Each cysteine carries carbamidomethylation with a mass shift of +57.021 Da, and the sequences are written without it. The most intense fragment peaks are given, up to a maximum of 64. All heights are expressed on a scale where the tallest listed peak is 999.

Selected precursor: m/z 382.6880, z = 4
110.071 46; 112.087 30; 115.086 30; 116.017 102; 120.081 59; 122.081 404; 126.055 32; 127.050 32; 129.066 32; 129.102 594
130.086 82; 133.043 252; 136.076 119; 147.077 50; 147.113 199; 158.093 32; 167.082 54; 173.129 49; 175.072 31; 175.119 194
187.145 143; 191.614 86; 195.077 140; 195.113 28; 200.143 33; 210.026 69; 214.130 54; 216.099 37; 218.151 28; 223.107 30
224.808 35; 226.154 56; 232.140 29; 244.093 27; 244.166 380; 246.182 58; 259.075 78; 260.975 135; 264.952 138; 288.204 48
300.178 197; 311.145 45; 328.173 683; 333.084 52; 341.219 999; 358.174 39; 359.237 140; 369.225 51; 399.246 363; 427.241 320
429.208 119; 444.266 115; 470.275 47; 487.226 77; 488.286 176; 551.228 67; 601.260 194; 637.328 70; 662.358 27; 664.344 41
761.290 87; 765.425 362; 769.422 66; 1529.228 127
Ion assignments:
147.113,y1
244.166,y2
341.219,y3
769.422,y7
214.130,b2
328.173,b3
427.241,b4
358.174,b10 3+
129.102,y1-H2O
130.086,y1-NH3
226.154,y2-H2O
311.145,b3-NH3
300.178,a3
399.246,a4
244.093,internal-GDA
333.084,internal-CGD
429.208,internal-DAKN
112.087,imm R-NH3
133.043,imm C(cam)
Leading candidate: RGNVCGDAKNDPPK
Est. probability: 99%
Modifications: only the fixed ones
Chemical formula: C61H102N22O22S
Theoretical neutral mass: 1526.7260 Da
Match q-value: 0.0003
Source protein: Elongation factor 1-alpha (TEF1, P02994)
Protein positions: 320-333
Species: Saccharomyces cerevisiae
Observed mass: 1526.723 Da

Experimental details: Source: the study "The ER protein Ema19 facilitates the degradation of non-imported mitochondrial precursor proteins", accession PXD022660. Species in the dataset: Chlamydomonas reinhardtii and Saccharomyces cerevisiae. Recorded for this sample: material: cell lysate; medium: full medium with 2% glucose; extract: GFP-Trap co-immunoprecipitation, on-bead tryptic digest. The protease here was trypsin. MS used: Q Exactive HF. Where isotope peaks gave a fragment's charge, it was converted to its singly charged m/z.